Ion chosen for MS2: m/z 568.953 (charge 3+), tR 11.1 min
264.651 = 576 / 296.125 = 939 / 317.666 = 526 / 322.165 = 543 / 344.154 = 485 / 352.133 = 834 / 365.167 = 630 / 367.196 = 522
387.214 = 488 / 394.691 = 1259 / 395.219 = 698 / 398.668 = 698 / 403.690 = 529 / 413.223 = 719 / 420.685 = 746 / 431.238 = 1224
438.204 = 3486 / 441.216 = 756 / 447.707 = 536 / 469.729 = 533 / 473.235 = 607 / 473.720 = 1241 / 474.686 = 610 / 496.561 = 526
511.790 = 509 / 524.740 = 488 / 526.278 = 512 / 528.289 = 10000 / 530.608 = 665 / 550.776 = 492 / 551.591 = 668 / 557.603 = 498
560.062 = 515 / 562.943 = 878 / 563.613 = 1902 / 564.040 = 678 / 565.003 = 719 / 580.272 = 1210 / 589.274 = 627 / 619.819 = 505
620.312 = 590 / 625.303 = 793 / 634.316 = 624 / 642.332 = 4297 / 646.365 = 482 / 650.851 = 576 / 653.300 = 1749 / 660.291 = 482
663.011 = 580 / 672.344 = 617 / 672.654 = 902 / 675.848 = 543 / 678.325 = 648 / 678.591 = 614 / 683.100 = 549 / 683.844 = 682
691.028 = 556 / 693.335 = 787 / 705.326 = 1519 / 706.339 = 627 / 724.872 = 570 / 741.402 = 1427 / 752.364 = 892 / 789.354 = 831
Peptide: QQRYETSAVNPQQR (prob. 0.99)
Modifications: none | Matched intensity: 52% | Organism: Cicer arietinum | Precursor neutral mass: 1703.837 Da | Order not shown by the fragments: Y4-E5, S7-A8, Q12-R14
Ion assignments:
264.651: y4^2
394.691: b6-H2O^2
395.219: b3-H2O
403.690: b6^2
413.223: b3
431.238: y3
438.204: b7-H2O^2
473.720: b8-H2O^2
528.289: y4
562.943: precursor-H2O^3
580.272: b10-H2O^2
589.274: b10^2
625.303: y5-NH3
642.332: y5
693.335: b12-NH3^2
705.326: b5
724.872: y12^2
741.402: y6
789.354: b6-NH3

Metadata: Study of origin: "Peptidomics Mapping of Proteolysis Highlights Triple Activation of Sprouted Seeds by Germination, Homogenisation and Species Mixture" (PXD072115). Endogenous peptides loaded on EvoTips; EvoSep One 30 samples-per-day method on a C18 Endurance column (15 cm), 44 min gradient; timsTOF Pro positive mode with TIMS and PASEF data-dependent acquisition, m/z 100-1700. Instrument of acquisition: timsTOF Pro.